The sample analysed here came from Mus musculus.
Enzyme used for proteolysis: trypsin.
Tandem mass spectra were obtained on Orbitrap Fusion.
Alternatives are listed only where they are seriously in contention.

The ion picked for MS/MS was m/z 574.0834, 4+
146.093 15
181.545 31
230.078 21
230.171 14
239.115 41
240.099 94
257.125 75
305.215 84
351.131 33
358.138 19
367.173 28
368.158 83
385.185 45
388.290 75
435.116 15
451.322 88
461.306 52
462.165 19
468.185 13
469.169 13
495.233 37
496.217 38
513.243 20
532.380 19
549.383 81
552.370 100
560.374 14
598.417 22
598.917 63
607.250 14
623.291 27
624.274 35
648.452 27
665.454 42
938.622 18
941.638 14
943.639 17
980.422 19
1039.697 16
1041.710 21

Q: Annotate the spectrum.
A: 230.078 internal-ND; 239.115 b(2)-H2O; 240.099 b(2)-NH3; 257.125 b(2); 305.215 cleaved tag; 358.138 internal-QND; 367.173 b(3)-H2O; 368.158 b(3)-NH3; 385.185 b(3); 451.322 y(1); 495.233 b(4)-H2O; 496.217 b(4)-NH3; 513.243 b(4); 532.380 internal-VK(tmtpro); 549.383 y(4)(2+); 552.370 y(2); 598.917 y(5)(2+); 623.291 b(5)-H2O; 624.274 b(5)-NH3; 648.452 y(6)(2+); 665.454 y(3); 980.422 b(8)-H2O

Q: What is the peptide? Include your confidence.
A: QQQQQQNDVVK(tmtpro)LTK(tmtpro) (almost certain, 99%)

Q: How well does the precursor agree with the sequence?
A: m/z calculated: 574.0834. Resulting error: -0.1 ppm.

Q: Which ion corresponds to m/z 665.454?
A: m/z 665.454 is y(3): the last 3 residues (LTK), charge 1+.

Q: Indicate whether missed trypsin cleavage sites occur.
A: Yes; the enzyme missed 1, after K11.